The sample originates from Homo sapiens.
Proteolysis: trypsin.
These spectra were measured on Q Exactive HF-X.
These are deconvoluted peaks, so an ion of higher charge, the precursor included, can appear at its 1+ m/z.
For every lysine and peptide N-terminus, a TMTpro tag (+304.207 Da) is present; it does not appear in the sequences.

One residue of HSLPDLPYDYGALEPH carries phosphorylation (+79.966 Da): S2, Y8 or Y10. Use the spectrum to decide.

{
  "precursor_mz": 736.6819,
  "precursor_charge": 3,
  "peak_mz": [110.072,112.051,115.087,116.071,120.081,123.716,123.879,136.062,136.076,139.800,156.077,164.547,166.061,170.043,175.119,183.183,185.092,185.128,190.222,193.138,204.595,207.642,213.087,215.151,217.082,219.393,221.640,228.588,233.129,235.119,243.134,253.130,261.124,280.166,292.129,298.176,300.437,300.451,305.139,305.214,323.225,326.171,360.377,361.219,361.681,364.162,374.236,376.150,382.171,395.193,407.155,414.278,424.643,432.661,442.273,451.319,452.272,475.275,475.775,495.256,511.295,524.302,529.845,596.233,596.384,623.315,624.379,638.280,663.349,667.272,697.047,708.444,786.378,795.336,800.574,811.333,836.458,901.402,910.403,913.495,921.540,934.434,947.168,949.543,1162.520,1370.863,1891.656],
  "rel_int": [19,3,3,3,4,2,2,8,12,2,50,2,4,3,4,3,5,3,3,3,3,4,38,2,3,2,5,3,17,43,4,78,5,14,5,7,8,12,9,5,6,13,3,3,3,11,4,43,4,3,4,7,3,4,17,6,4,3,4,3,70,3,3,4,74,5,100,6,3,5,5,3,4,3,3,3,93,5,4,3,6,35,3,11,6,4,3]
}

When tested against b2(2+) at 305.139, b3(2+) at 361.681 and b5 at 934.434, the placement at S2 holds and the placement at Y8 does not. ion(s): b2(2+) at 305.139, y8 at 901.402 and b5 at 934.434 | fits: S2 | does not fit: Y10. The modification is assigned to S2: HS[Phospho]LPDLPYDYGALEPH.

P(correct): 99%
Explained peaks:
b3-98: 624.379
b5-98: 836.458
y2: 253.130
b2-98: 511.295
y1: 156.077
y2-18: 235.119
internal PYD: 376.150
internal PD: 213.087
b5: 934.434
immonium H: 110.072
internal PY-28: 233.129
b1: 442.273
internal LPD: 326.171
immonium Y: 136.076
b6-98: 949.543
y3-18: 364.162
b2(2+): 305.139
a1: 414.278
cleaved tag: 305.214
y8: 901.402
y6: 623.315
internal YGA: 292.129
internal PY: 261.124
internal PD-28: 185.092
b1(2+): 221.640
internal PYDYGA: 667.272
internal DYGA: 407.155
internal LE: 243.134
y7: 786.378
y3: 382.171
internal PYDYG: 596.233
b4-98(2+): 361.219
b3(2+): 361.681
b6-98(2+): 475.275
y4: 495.256
internal AL: 185.128